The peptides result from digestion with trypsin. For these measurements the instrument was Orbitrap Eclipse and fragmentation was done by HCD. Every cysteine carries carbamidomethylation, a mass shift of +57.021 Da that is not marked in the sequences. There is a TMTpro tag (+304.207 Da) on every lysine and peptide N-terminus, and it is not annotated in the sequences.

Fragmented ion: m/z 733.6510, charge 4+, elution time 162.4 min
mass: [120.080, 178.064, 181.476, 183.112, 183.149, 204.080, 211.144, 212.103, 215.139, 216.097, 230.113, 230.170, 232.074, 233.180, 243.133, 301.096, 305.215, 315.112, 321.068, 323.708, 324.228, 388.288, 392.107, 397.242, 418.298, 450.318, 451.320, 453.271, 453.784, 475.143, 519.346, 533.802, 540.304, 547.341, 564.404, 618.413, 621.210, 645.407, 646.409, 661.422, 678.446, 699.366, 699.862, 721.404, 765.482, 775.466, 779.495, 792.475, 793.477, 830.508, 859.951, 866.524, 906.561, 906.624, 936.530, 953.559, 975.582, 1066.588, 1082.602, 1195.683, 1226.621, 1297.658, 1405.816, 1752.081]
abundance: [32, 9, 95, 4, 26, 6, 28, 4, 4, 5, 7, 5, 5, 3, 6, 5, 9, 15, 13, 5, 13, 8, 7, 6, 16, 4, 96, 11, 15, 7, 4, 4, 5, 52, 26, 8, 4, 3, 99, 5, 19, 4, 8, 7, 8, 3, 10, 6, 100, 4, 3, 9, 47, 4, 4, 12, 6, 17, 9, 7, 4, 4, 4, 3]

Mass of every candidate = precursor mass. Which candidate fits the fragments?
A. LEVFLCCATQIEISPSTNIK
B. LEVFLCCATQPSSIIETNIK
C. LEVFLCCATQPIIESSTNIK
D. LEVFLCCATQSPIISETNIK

C = LEVFLCCATQPIIESSTNIK. Counting the matched b and y ions gives 14 for A, 13 for B, 17 for C and 13 for D.

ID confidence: very strong
Matched peaks: y(1) = 451.32; y(2) = 564.40; y(3) = 678.45; y(4) = 779.50; y(5) = 866.52; y(6) = 953.56; y(7) = 1082.60; y(8) = 1195.68; y(10) = 1405.82; b(1) = 418.30; b(2) = 547.34; b(3) = 646.41; b(4) = 793.48; b(5) = 906.56; b(6) = 1066.59; b(7) = 1226.62; b(8) = 1297.66; y(3)-NH3 = 661.42; y(6)-NH3 = 936.53; b(4)-H2O = 775.47; a(2) = 519.35; a(3) = 618.41; a(4) = 765.48; int(PI-CO) = 183.15; int(CA-CO) = 204.08; int(PI) = 211.14; int(TQ-H2O) = 212.10; int(IE-CO) = 215.14; int(TN) = 216.10; int(TQ) = 230.11; int(CA) = 232.07; int(IE) = 243.13; int(CC) = 321.07; int(PII) = 324.23; int(CCA) = 392.11; int(PIIE) = 453.27; int(PIIES) = 540.30; immonium F = 120.08; tag ion = 305.22